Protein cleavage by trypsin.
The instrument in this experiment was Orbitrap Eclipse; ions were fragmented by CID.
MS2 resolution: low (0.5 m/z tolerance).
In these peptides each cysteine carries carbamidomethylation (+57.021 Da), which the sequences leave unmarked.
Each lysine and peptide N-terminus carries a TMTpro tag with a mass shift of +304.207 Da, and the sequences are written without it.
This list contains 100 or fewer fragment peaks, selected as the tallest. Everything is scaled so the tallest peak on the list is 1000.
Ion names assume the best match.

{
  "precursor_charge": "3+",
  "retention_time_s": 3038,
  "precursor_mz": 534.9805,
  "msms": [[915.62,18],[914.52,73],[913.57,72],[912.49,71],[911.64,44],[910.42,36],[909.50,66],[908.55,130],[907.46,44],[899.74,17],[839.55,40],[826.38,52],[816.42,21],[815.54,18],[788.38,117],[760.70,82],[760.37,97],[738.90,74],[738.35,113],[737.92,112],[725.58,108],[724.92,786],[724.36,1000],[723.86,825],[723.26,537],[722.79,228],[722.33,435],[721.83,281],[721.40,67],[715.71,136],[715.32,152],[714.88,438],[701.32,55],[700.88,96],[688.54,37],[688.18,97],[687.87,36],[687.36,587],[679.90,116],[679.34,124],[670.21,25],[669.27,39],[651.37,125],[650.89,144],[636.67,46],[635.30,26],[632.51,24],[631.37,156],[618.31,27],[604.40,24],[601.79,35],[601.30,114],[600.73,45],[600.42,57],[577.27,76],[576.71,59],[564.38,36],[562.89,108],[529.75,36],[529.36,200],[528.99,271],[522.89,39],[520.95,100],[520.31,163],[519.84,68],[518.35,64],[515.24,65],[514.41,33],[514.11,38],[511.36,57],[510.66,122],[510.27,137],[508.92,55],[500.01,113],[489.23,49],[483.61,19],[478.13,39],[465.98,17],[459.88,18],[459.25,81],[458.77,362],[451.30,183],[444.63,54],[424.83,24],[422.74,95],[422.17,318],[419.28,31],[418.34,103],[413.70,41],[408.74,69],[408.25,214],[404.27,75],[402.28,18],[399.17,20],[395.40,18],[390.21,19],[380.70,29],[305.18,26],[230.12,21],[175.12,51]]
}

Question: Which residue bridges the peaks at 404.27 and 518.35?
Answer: The peaks are 114.08 apart, matching asparagine (N) with residue mass 114.04.

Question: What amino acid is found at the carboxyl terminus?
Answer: Arginine, symbol R.

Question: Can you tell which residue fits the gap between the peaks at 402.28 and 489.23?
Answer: Here the gap is 86.95, a match for serine (S) with its residue mass of 87.03.

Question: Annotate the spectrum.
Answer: 175.12 -> y1; 402.28 -> y4; 489.23 -> y5; 687.36 -> y7; 422.17 -> y8 2+; 600.42 -> y11 2+; 404.27 -> b1; 518.35 -> b2; 631.37 -> b3; 760.37 -> b4; 458.77 -> b5 2+; 601.30 -> b8 2+; 650.89 -> b9 2+; 679.34 -> b10 2+; 714.88 -> b11 2+; 528.99 -> p-H2O 3+; 632.51 -> b3 isotope

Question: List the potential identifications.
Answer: VNLERPTSVGAR
Estimated confidence: 99%
Other candidates: none close

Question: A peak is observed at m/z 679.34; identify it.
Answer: m/z 679.34 is due to b10 2+, that is, the first 10 residues (VNLERPTSVG), charge 2+.

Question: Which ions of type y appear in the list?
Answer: y1, y4, y5, y7, y8 and y11.

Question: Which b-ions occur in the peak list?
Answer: b1, b2, b3, b4, b5, b8, b9, b10 and b11.